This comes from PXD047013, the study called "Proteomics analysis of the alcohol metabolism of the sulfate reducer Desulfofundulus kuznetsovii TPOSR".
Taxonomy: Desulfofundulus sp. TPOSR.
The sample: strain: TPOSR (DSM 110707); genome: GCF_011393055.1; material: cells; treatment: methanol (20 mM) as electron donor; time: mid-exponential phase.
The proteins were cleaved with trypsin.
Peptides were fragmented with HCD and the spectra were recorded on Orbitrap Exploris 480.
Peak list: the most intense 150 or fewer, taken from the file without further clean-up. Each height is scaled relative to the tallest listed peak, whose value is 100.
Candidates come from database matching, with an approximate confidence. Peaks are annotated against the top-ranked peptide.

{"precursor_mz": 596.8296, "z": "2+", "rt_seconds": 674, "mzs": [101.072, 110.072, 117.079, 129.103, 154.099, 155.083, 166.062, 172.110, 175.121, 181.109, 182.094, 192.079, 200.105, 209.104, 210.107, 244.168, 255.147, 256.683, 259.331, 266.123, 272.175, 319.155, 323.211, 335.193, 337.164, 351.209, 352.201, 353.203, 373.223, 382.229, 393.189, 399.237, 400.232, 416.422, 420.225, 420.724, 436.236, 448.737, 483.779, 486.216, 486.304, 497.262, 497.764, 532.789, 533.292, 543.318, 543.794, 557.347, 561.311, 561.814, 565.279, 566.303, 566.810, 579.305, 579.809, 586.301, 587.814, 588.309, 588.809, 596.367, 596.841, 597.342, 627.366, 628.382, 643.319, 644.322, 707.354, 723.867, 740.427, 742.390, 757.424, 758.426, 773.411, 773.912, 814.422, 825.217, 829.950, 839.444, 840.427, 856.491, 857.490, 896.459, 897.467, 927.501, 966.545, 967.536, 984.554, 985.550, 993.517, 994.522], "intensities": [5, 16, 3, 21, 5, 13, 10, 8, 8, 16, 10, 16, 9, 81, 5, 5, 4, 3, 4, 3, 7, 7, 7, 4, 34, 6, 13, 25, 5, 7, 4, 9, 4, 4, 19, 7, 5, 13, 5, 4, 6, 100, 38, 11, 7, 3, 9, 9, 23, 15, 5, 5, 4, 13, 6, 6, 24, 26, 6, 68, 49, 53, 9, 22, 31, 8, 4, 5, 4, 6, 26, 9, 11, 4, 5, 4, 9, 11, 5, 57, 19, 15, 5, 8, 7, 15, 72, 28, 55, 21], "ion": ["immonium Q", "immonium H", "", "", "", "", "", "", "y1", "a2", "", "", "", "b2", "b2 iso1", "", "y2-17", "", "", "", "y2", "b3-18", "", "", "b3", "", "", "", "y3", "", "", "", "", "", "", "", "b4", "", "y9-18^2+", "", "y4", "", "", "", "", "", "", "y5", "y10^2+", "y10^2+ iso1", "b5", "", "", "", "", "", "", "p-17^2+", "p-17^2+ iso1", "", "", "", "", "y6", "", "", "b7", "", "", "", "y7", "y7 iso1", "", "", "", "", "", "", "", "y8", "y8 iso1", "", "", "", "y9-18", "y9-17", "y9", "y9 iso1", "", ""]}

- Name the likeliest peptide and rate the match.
  AHQVEAAITPR (99%)

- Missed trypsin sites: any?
  Zero missed sites.

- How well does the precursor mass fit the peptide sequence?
  From the calculated m/z, 596.8253, an error of +7.2 ppm follows.

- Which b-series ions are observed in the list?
  b2, b3, b4, b5 and b7.